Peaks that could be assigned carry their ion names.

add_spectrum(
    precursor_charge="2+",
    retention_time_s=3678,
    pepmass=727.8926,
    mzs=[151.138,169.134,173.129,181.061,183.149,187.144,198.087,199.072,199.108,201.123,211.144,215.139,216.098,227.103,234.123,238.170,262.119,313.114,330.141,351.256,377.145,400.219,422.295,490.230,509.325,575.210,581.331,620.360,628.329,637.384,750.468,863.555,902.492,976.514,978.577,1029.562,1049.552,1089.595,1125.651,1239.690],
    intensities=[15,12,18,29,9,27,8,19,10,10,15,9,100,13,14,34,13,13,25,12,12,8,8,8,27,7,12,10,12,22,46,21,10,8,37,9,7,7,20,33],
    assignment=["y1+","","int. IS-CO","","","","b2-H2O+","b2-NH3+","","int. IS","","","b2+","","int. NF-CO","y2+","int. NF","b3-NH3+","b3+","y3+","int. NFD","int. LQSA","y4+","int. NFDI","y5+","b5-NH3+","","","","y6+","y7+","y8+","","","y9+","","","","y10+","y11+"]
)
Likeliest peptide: SQNFDILQSAISK(+4)
P(correct): 0.99
Competing matches: none close
Intensity explained: 73% | Bonds covered: 11 of 12 | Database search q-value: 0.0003 | Measured neutral mass: 1453.771 Da

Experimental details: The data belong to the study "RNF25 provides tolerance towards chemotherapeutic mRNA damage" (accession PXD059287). The sample originates from Homo sapiens. Sample details: strain: HAP1; material: cells; dose: 5 µM; time: 4 hours; extract: diGly (ubiquitin remnant) peptide enrichment. Proteolytic enzyme: trypsin. Tandem mass spectra were obtained on Q Exactive Plus by means of HCD fragmentation.